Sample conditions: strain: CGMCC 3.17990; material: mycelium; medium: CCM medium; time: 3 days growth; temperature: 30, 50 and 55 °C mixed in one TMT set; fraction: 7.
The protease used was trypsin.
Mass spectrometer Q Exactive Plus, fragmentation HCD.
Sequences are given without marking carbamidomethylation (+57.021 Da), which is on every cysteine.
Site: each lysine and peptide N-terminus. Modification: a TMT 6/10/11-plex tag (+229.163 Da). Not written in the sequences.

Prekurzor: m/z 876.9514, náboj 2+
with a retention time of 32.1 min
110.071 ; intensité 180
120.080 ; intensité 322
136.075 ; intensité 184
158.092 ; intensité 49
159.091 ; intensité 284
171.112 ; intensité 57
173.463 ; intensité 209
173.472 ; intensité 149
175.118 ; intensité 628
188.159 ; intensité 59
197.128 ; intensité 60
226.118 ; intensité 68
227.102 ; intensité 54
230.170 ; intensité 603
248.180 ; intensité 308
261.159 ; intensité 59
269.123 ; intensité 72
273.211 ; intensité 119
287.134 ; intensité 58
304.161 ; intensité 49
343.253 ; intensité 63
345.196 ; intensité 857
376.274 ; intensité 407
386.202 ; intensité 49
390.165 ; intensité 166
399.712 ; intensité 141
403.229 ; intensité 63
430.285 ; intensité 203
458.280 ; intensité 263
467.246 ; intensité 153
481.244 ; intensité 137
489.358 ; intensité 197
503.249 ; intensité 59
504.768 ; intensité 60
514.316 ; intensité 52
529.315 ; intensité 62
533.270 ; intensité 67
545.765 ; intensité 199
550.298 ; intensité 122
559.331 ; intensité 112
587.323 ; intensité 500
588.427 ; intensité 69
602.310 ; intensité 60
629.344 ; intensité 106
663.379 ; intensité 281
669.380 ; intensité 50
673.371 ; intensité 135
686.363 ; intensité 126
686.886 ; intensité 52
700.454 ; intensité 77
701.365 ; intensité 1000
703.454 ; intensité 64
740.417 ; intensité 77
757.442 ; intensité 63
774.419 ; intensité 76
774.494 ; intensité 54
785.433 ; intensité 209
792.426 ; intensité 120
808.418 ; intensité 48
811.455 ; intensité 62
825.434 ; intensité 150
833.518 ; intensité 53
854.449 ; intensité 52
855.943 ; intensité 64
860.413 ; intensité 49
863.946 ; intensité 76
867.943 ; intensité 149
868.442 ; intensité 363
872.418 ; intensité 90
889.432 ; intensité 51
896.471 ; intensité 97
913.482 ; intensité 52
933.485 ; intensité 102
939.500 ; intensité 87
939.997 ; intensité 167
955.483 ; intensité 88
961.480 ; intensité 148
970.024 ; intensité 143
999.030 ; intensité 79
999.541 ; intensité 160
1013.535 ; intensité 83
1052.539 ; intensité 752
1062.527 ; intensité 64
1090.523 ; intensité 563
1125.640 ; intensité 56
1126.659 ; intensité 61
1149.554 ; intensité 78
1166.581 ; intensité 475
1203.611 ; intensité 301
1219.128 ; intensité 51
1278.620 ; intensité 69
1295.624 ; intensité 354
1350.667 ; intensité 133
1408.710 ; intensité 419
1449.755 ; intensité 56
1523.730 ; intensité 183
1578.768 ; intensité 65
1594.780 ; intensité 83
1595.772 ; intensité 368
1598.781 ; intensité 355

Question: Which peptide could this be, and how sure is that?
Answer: DIENPYELFVER
Certainty: high, 99%
Alternative assignments: none close

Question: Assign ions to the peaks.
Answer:
120.080 → imm F
136.075 → imm Y
158.092 → y1-17
175.118 → y1
230.170 → whole tag
261.159 → int LF
287.134 → y2-17
304.161 → y2
345.196 → b1
386.202 → y3-17
390.165 → int PYE
403.229 → y3
430.285 → a2
458.280 → b2
503.249 → int PYEL
533.270 → y4-17
550.298 → y4
559.331 → a3
587.323 → b3
663.379 → y5
673.371 → a4
701.365 → b4
774.419 → y6-18
792.426 → y6
867.943 → prec-18^2
868.442 → prec-17^2
933.485 → a6
955.483 → y7
961.480 → b6
1052.539 → y8
1062.527 → a7
1090.523 → b7
1149.554 → y9-17
1166.581 → y9
1203.611 → b8
1295.624 → y10
1350.667 → b9
1408.710 → y11
1449.755 → b10

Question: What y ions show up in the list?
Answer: y1, y2, y3, y4, y5, y6, y7, y8, y9, y10 and y11.

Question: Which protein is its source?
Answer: Uncharacterized protein (CTHT_0067220, G0SGQ8, Chaetomium thermophilum), residues 370 to 381.

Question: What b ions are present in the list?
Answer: b1, b2, b3, b4, b6, b7, b8, b9 and b10.

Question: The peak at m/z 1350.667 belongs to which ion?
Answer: At m/z 1350.667 the ion is b9, which denotes the first 9 residues (DIENPYELF), charge 1+.